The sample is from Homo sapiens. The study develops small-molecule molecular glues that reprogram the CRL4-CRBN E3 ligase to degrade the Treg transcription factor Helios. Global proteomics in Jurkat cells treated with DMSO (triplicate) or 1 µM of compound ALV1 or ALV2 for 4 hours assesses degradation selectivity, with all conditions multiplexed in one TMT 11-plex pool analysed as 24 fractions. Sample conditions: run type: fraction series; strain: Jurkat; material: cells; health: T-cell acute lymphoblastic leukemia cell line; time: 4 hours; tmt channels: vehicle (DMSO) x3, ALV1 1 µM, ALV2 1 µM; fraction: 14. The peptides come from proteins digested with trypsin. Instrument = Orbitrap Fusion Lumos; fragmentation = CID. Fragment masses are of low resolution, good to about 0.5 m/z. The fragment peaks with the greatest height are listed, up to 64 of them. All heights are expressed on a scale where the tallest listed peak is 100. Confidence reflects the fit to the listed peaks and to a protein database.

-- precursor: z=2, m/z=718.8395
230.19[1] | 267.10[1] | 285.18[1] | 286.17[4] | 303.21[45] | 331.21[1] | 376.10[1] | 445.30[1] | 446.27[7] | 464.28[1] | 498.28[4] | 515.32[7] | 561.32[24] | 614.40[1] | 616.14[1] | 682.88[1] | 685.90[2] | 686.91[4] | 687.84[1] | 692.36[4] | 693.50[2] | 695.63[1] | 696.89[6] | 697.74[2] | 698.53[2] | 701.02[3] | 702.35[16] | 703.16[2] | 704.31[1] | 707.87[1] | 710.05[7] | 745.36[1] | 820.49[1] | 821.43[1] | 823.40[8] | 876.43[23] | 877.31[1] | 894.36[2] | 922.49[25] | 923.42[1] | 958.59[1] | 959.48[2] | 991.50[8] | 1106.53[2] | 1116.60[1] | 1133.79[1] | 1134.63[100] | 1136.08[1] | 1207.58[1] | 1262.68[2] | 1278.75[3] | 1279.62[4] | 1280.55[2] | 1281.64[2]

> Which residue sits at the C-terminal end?
Arginine (R)

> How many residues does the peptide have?
Residues: 10.

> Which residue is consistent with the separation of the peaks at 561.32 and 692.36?
gap=131.04; residue=methionine (M); residue mass=131.04

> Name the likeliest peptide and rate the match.
(tmt)-TDDMMVPDQR - confident, 99%

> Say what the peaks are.
- 1134.63: b_8
- 303.21: y_2
- 922.49: b_6
- 561.32: b_3
- 876.43: y_7
- 823.40: b_5
- 991.50: y_8
- 446.27: b_2
- 710.05: parent-H2O++
- 515.32: y_4
- 498.28: y_4-NH3
- 692.36: b_4
- 286.17: y_2-NH3
- 693.50: b_4 isotope
- 1262.68: b_9
- 877.31: y_7 isotope
- 923.42: b_6 isotope